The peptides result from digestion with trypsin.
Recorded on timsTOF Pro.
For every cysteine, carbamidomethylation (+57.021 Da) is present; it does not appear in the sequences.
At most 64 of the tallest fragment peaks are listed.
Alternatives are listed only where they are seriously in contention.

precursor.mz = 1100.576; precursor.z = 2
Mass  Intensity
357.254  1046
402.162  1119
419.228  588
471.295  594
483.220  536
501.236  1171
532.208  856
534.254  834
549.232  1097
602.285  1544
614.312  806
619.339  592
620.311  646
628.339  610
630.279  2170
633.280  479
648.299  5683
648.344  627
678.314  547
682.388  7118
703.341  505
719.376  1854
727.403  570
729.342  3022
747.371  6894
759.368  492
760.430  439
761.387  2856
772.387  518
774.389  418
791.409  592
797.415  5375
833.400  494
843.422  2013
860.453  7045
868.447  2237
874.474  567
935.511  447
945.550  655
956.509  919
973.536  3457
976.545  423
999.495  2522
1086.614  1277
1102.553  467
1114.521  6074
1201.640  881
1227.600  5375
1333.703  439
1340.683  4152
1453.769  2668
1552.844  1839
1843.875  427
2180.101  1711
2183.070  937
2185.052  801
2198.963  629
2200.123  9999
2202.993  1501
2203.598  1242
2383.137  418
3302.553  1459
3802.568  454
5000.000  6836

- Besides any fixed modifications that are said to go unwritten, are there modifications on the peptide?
  No modifications to list.

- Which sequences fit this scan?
  VNDTAFVIIIDMADPNNPIK
Probability correct: 99%

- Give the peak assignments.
  2200.123 (prec), 682.388 (y6), 860.453 (b8), 747.371 (b7), 1114.521 (y10), 648.299 (b6), 797.415 (y7), 1227.600 (y11), 1340.683 (y12), 973.536 (b9), 729.342 (b7-H2O), 1453.769 (y13), 999.495 (y9), 868.447 (y8), 630.279 (b6-H2O), 843.422 (b8-NH3), 719.376 (a7), 1552.844 (y14), 1086.614 (b10), 501.236 (b5), 402.162 (internal NDTA), 357.254 (y3), 956.509 (b9-NH3), 1201.640 (b11), 614.312 (y11^2+), 471.295 (y4), 419.228 (internal TAFV), 727.403 (y13^2+), 483.220 (b5-H2O), 1843.875 (b17)

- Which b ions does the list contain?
  b5, b6, b7, b8, b9, b10, b11 and b17.

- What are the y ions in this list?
  y3, y4, y6, y7, y8, y9, y10, y11, y12, y13 and y14.

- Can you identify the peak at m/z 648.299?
  Peak at m/z 648.299, assigned b6: the first 6 residues (VNDTAF), charge 1+.

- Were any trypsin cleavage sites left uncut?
  None.